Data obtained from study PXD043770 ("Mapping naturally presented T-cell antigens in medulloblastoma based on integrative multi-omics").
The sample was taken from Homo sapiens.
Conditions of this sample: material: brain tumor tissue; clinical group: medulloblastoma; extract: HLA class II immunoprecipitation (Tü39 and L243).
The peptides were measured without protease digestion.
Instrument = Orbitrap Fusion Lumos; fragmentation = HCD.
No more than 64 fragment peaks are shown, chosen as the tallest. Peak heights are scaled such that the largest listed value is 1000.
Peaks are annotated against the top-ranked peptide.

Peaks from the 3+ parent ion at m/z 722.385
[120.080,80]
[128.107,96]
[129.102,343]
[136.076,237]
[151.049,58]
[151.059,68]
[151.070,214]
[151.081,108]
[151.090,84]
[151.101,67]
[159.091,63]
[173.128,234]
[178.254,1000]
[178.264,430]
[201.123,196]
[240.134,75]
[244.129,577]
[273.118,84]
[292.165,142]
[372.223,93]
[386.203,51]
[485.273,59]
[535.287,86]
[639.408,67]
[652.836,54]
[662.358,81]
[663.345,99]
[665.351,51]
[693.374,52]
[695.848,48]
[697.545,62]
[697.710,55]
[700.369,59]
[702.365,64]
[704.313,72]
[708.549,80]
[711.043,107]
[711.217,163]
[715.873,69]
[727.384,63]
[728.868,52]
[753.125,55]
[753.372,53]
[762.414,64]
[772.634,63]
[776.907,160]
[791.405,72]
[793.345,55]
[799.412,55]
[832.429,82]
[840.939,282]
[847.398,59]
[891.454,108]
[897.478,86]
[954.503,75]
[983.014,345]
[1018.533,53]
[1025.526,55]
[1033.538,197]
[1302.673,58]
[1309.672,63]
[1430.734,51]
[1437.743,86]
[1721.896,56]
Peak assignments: y2 +PQ (244.129), y3 +K (372.223), y4 +Y (535.287), y5 +Q (663.345), y6 +V (762.414), y7 +E (891.454), y10^2+ +RYL (662.358), y12^2+ +TQ (776.907), y13^2+ +Q (840.939), y15^2+ +NL (954.503), y16^2+ +G (983.014), y17^2+ +T (1033.538), b2 +VT (201.123), b5 +GNL (485.273), b12^2+ (702.365), y13-17^2+ (832.429), b3-18 (240.134), a2 (173.128), TGN internal (273.118), YK internal (292.165), TGNL internal (386.203), imm(Y) (136.076)
Plausible peptides:
* VTGNLQTQRYLEVQYKPQ, 0.99
Chemical formula: C96H153N27O30
Calculated monoisotopic mass: 2164.1277 Da
Intensity explained: 43%
Bonds covered: 12 of 17
Source protein: Cell adhesion molecule 1 (CADM1, Q9BY67)
Residues: 227-244
Measured neutral mass: 2164.133 Da
Order not shown by the fragments: N4-L5, T7-Q8, R9-L11, P17-Q18